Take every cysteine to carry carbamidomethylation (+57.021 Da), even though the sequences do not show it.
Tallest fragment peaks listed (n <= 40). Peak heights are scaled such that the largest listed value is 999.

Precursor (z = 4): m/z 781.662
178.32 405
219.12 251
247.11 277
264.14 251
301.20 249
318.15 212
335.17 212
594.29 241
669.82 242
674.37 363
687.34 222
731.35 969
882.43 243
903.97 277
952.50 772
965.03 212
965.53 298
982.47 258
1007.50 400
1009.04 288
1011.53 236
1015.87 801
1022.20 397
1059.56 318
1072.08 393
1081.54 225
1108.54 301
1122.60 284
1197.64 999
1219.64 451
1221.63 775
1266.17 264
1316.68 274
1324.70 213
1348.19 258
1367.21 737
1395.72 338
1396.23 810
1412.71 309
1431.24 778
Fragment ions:
903.97 y(18)^2
1324.70 y(25)^2
301.20 z(3) +VAK
687.34 z(7)
982.47 z(10) +TGH
1081.54 z(11) +V
669.82 z(14)^2 +AAD
952.50 z(19)^2
1009.04 z(20)^2 +L
1059.56 z(21)^2 +T
1197.64 z(23)^2 +LY
1266.17 z(24)^2 +H
1316.68 z(25)^2 +T
1367.21 z(26)^2 +T
1395.72 z(27)^2 +G
1431.24 z(28)^2 +A
247.11 b(2) +M[Oxidation]V
318.15 b(3) +A
264.14 c(2) +M[Oxidation]V
335.17 c(3) +A
594.29 c(6) +GTT
731.35 c(7) +H
1007.50 c(9) +LY
1108.54 c(10) +T
1221.63 c(11) +L
965.03 c(18)^2
1072.08 c(20)^2 +DV
1122.60 c(21)^2 +T
1219.64 c(23)^2 +GH
1348.19 c(26)^2 +DAA
1412.71 c(27)^2 +E
882.43 z(9)+H
219.12 a(2)
965.53 c(18)^2 isotope
1396.23 z(27)^2 isotope
Best hit: M[Oxidation]VAGTTHLYTLLPIIEAADVTGHDAAEVAK
Confidence in the match: probable, 90%
Modifications: oxidation on M1 | Formula: C138H223N35O45S | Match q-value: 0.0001 | Neutral mass: 3122.619 Da

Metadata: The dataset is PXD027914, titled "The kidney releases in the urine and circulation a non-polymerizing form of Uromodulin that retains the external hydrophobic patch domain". Recorded for this sample: organism: Homo sapiens; method: Orbitrap Fusion Lumos, trypsin digest, EThcD. Proteins were proteolysed with trypsin. The method of fragmentation was EThcD.